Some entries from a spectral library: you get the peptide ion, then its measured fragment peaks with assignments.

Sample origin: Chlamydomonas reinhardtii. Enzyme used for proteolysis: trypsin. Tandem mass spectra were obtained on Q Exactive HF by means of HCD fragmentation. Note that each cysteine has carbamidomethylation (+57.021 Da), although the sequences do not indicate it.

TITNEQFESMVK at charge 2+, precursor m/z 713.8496
101.071 68 immonium Q
104.053 14 immonium M
110.072 17
120.081 14 immonium F
129.066 23
129.102 39 y1-H2O
130.086 47 y1-NH3
142.123 40
143.118 33
147.113 88 y1
169.134 11
171.077 13
175.119 11
181.061 10
187.144 999 a2
188.103 13 internal-TN-CO
198.088 15 internal-TN-H2O
199.071 25
215.139 220 b2
216.098 97 internal-TN
219.080 14 internal-SM
226.082 10 internal-NE-H2O
237.135 27
240.098 12 internal-EQ-H2O
244.093 20 internal-NE
246.181 57 y2
258.108 15 internal-EQ
277.117 14 internal-FE
298.176 10 b3-H2O
316.186 32 b3
327.129 18 internal-TNE-H2O
328.112 15
336.203 15
345.140 51 internal-TNE
348.122 11 internal-ESM
364.150 15 internal-FES
372.151 16 internal-NEQ
377.222 26 y3
387.165 17 internal-EQF-H2O
405.176 18 internal-EQF
438.162 11
456.175 20
464.254 106 y4
473.201 21 internal-TNEQ
475.186 10
593.296 63 y5
594.310 15
603.243 10
740.364 104 y6
850.406 16 y7-H2O
851.398 33 y7-NH3
854.962 14
855.451 10
868.425 56 y7
979.447 20 y8-H2O
997.466 69 y8
1111.511 50 y9
1194.529 11
1195.542 25
1212.556 138 y10
Estimated confidence: confident

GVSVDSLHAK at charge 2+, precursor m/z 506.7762
101.108 21 immonium K
102.056 11
103.055 13
110.072 76 immonium H
120.081 519
129.094 11
129.102 788 a2
129.117 13
130.086 88 y1-NH3
133.043 13
136.076 22
141.102 20
147.113 310 y1
157.097 128 b2
159.113 187
165.102 129
169.097 14
175.120 28
185.091 14
185.165 270
186.124 40
187.108 48
191.118 13
201.087 17
204.135 29
209.104 39
213.160 421
214.116 10
217.097 24
218.151 20 y2
219.150 42
225.049 19
226.119 64 b3-H2O
231.151 18
244.130 54 b3
246.181 11
247.145 15
261.159 17
276.171 129
276.199 15
277.151 10
280.112 14
291.081 17
294.133 14
294.154 13
294.181 999
302.135 16 internal-SVD
305.181 46
308.109 23
315.207 32
322.188 13 internal-LHA
338.181 15 y3-NH3
355.208 73 y3
360.230 32
361.117 19
393.251 42
406.230 47
407.268 63
420.994 13
421.188 14
425.217 11
453.210 36 internal-DSLH
468.294 12 y4
471.297 11
524.248 18
555.324 60 y5
576.338 39
584.254 13
639.312 26
652.337 17 y6-H2O
655.289 20
670.352 140 y6
685.413 11
687.360 11
693.187 10
705.373 47
710.349 29
769.424 29 y7
802.433 12
856.453 140 y8
865.408 23
866.406 28
916.198 11
Estimated confidence: confident

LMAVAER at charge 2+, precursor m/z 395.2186
102.055 285 immonium E
104.053 71 immonium M
110.032 11
110.060 38
110.072 24
112.087 26 immonium R-NH3
113.071 87
115.087 15
116.071 17
116.255 12
120.081 20
124.112 67
127.087 29
128.071 26
129.102 131
130.066 12
130.086 82
132.081 19
133.043 13
133.061 42
136.076 19
138.055 24
143.118 103
147.113 212
155.081 263
156.065 19
157.097 16
158.092 31 y1-NH3
159.092 259
161.074 15
169.118 26
169.134 999
169.148 30
170.060 14
171.113 119
173.092 859
175.091 28
175.119 271 y1
183.076 15
185.165 29
187.086 28
189.586 11
197.128 32
201.067 14
201.087 542
201.106 18
203.084 38
217.137 531 a2
224.453 14
226.118 15
228.107 21
233.094 12
240.134 22
242.150 28 internal-AVA
244.131 15
245.132 170 b2
246.122 90
249.124 12
258.145 63
269.124 29
272.124 59
274.118 87
287.135 42 y2-NH3
292.128 17
298.156 16 b3-H2O
300.155 22 internal-VAE
301.126 12
315.180 12
316.168 64 b3
333.192 163
340.162 32
358.172 96 y3-NH3
375.199 139 y3
375.243 19
398.217 20
401.197 12
402.210 17
409.611 12
416.230 17
420.224 382
426.214 36
474.267 165 y4
487.262 16
501.283 18
519.293 119
528.285 19
545.304 869 y5
572.325 12
576.346 20
590.330 381
676.344 241 y6
679.298 40
692.368 19
701.358 38
719.372 59
Estimated confidence: fairly confident

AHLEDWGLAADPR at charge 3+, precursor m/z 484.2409
104.053 22
110.071 68 immonium H
114.091 49
115.087 95
120.081 63
129.102 24
130.065 143
136.075 67
143.082 107
143.118 33
145.995 17
147.101 164
147.112 23
157.133 61
158.092 29 y1-NH3
159.091 70 immonium W
169.097 19
171.101 73
171.113 42
173.080 20
175.119 175 y1
185.128 55
203.127 17
209.103 122 b2
210.147 20
212.615 14
214.086 58
214.118 59
221.103 16
222.075 15
224.764 24
227.175 15
228.159 34
233.711 15
237.122 16
240.134 21
241.154 38
241.224 15
251.026 14
251.149 22
254.160 24 y2-H2O
255.145 38 y2-NH3
272.171 999 y2
272.201 36
285.157 37
288.202 74
295.109 22
306.719 16
322.187 52 b3
337.212 37
338.978 20
340.258 24
341.244 64
355.223 29
451.228 25 b4
458.237 29 y4
467.321 79
468.302 69
469.275 32
471.264 55
486.238 24
486.303 270
487.300 30
512.056 18
529.275 72 y5
559.321 44
560.320 66
566.254 35 b5
611.422 27
612.425 88
671.379 38
672.397 31
673.410 27
680.299 32
682.455 20
683.462 27
784.471 23
791.361 19 b7-H2O
809.351 110 b7
825.532 47
1054.224 24
Estimated confidence: confident

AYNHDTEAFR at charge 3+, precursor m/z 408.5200
102.055 72 immonium E
110.060 24
110.072 384 immonium H
112.087 39 immonium R-NH3
113.071 16
115.087 17
116.071 35
119.049 19
120.081 138 immonium F
127.087 810
128.107 90
129.102 51
130.086 33
136.065 36
136.076 999 immonium Y
136.086 26
143.118 123
147.113 48
155.081 845
157.108 20 y1-H2O
158.092 76 y1-NH3
169.134 217
171.113 34
173.128 191
175.119 418 y1
179.093 29
187.144 67
191.118 38
197.129 54
201.123 101
207.090 37
207.113 368 a2
210.164 21
218.056 20
224.114 51
224.921 26
226.154 92
233.092 29
235.083 187
235.106 29 b2
236.138 36
251.149 34
252.109 208
253.092 91
254.149 60
261.087 39
271.176 29
275.080 36
288.202 69
305.160 64 y2-NH3
307.679 43
308.180 146
322.186 130 y2
350.108 33
355.161 73
367.134 44 internal-NHD
379.701 192
393.224 292 y3
398.145 40
415.173 23 internal-YNH
429.199 87 y7-H2O²⁺
434.193 35
434.689 31
438.204 180 y7²⁺
443.197 46
448.233 147
468.701 25
469.190 81 b4-NH3
473.317 29
477.705 25
478.199 110
486.713 84 y8-NH3²⁺
495.223 61 y8²⁺
504.256 36 y4-H2O
513.170 24
518.300 28
522.269 91 y4
530.199 25 internal-YNHD
545.249 61
546.263 19
550.227 25
559.236 65
562.276 812
568.243 61 y9-NH3²⁺
573.244 49
602.267 62
614.347 28
615.354 166
623.313 182 y5
625.311 28
644.317 31
645.369 91
661.345 636
671.326 24
672.314 37
720.327 50 y6-H2O
738.339 260 y6
875.386 48 y7
876.411 25
Estimated confidence: confident

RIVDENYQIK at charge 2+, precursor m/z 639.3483
101.071 235 immonium Q
102.055 44 immonium E
110.072 177
115.087 39
117.103 36
120.081 92
127.040 42
129.102 399 y1-H2O
130.086 311 y1-NH3
136.076 999 immonium Y
143.118 82
145.050 69
147.102 75
147.113 526 y1
150.059 75
157.109 83
169.098 94
175.119 405
178.335 32
183.065 30
183.150 61
186.124 46
197.129 52
214.156 49
219.086 47
228.170 50
235.120 92
237.126 47
242.151 40
242.188 50 y2-H2O
247.107 41
260.196 286 y2
262.151 86
271.177 55
282.182 113
292.131 52
353.154 53
353.221 39
358.206 39
362.135 87
369.262 109 b3
371.227 49 y3-NH3
380.146 111
386.300 40
388.256 40 y3
396.260 78
413.215 49
432.227 38
439.266 417
446.223 92
456.296 71 a4
484.289 262 b4
492.756 37
511.294 46
520.242 38
543.799 54
566.797 46
614.336 69
623.284 55
623.385 73
631.339 101
641.263 93
710.348 42 b6-NH3
727.372 458 b6
795.416 48
853.043 45
862.436 106 a7
890.435 177 b7
891.437 217
908.471 70
991.502 159
1002.478 65
1018.481 169 b8
1019.499 425
1103.587 55
1104.588 117
1132.580 92
1205.586 38
1230.655 48
Estimated confidence: confident